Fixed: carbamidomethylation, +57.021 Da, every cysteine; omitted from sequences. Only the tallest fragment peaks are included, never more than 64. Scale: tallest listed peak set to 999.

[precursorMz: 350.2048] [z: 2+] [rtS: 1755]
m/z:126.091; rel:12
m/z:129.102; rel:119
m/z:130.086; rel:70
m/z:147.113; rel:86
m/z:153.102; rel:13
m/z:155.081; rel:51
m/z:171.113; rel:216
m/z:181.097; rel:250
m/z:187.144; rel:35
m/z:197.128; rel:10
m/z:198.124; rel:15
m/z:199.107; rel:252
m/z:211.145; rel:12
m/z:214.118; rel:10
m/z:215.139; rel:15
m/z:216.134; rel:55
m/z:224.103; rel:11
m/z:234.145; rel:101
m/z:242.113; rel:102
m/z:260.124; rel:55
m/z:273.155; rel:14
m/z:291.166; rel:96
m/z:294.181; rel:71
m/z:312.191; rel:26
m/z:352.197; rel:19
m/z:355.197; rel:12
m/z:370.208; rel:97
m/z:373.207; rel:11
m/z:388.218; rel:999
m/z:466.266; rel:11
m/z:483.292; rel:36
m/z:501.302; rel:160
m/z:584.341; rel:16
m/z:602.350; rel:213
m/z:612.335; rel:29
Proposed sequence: PTIPGSK [0.99]
Elemental formula: C31H54N8O10; Theoretical neutral mass: 698.3963 Da; Bonds covered: 6 of 6; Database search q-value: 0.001; Measured neutral mass: 698.395 Da; Specificity: one end was not made by the enzyme
Fragment matches: 129.102 is y1-H2O, 130.086 is y1-NH3, 147.113 is y1, 155.081 is internal PG, 171.113 is a2, 181.097 is b2-H2O, 187.144 is internal TI-CO, 197.128 is internal TI-H2O, 199.107 is b2, 211.145 is internal IP, 215.139 is internal TI, 216.134 is y2-H2O, 224.103 is internal PGS-H2O, 234.145 is y2, 242.113 is internal PGS, 273.155 is y3-H2O, 291.166 is y3, 294.181 is b3-H2O, 312.191 is b3, 355.197 is internal IPGS, 370.208 is y4-H2O, 388.218 is y4, 466.266 is b5, 483.292 is y5-H2O, 501.302 is y5, 584.341 is y6-H2O, 602.350 is y6

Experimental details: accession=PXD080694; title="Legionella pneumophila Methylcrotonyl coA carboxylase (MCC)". The study's record names Legionella pneumophila subsp. pneumophila and Legionella pneumophila subsp. pneumophila str. Philadelphia 1. Experimental condition: strain: Philadelphia 1 (ATCC 33152); extract: StrepXT affinity purification, SDS-PAGE gel band. Digestion: trypsin. The peptides were measured on Orbitrap Exploris 240.